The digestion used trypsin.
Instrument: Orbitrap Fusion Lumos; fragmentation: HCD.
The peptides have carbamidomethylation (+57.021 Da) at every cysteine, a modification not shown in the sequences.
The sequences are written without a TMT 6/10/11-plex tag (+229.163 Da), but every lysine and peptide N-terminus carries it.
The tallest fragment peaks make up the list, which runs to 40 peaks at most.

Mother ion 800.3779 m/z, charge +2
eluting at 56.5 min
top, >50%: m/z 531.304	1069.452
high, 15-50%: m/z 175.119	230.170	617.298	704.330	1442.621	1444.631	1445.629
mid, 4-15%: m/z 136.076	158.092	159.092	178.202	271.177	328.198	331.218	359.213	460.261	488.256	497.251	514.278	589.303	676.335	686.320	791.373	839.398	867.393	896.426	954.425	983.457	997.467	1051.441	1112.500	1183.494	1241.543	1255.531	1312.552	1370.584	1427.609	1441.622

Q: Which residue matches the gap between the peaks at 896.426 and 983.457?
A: The spacing of 87.031 matches serine (S), whose residue mass is 87.032.

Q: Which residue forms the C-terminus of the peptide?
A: R = arginine.

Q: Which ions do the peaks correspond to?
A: y1 = 175.119, y4 = 531.304, y7 = 896.426, y8 = 983.457, y9 = 1112.500, y10 = 1241.543, b1 = 359.213, b2 = 488.256, b3 = 617.298, b4 = 704.330, b5 = 867.393, b6 = 954.425, b7 = 1069.452, b8 = 1255.531, b9 = 1312.552, y1-17 = 158.092, y2-17 = 271.177, y3-17 = 328.198, y4-17 = 514.278, b4-18 = 686.320, b7-18 = 1051.441, a1 = 331.218, a2 = 460.261, a3 = 589.303, a4 = 676.335, a5 = 839.398, p-18^2 = 791.373, immonium Y = 136.076, immonium W = 159.092, intact tag = 230.170

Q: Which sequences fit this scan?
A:
1) EEESYSDWGLR (99%)

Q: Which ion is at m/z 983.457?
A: The ion y8 accounts for m/z 983.457: the last 8 residues (SYSDWGLR), charge 1+.